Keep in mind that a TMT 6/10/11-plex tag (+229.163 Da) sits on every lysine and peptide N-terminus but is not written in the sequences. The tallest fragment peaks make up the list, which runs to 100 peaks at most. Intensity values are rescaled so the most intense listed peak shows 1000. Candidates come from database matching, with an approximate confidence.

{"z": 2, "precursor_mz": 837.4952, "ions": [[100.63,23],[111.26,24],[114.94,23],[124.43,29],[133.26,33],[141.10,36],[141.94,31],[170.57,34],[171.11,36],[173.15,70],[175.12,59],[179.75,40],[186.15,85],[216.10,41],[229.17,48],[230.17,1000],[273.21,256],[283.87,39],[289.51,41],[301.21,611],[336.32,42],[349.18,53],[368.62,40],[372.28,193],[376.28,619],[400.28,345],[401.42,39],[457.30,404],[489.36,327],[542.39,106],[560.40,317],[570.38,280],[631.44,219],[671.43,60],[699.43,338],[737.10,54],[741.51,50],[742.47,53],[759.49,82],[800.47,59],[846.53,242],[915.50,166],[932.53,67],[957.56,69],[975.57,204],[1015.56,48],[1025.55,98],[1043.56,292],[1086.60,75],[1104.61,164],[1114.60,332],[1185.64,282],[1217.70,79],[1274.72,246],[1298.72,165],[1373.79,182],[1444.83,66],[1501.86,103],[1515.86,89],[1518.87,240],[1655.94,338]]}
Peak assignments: 376.28 -> y1, 489.36 -> y2, 560.40 -> y3, 631.44 -> y4, 759.49 -> y5, 846.53 -> y6, 975.57 -> y7, 1104.61 -> y8, 1217.70 -> y9, 1274.72 -> y10, 1373.79 -> y11, 301.21 -> b1, 400.28 -> b2, 457.30 -> b3, 570.38 -> b4, 699.43 -> b5, 915.50 -> b7, 1043.56 -> b8, 1114.60 -> b9, 1185.64 -> b10, 1298.72 -> b11, 542.39 -> y3-H2O, 742.47 -> y5-NH3, 957.56 -> y7-H2O, 1086.60 -> y8-H2O, 1025.55 -> b8-H2O, 273.21 -> a1, 372.28 -> a2, 671.43 -> a5, 1015.56 -> a8, 171.11 -> int. GL, 216.10 -> int. SQ, 230.17 -> whole tag
Sequence: AVGLEESQAALK
Assignment confidence: 0.99
Modifications: only the fixed ones
Precursor error: -0.4 ppm
Bonds covered: 11 of 11
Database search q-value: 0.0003
Protein: protein-serine/threonine phosphatase (SSH3, A0A8P0NDM7)
Location: 510-521
Measured neutral mass: 1672.976 Da

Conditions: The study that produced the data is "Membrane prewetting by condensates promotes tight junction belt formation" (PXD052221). The sample is from Canis lupus familiaris. The sample: strain: MDCK-II. Enzyme: trypsin. The instrument used was Orbitrap Fusion Lumos.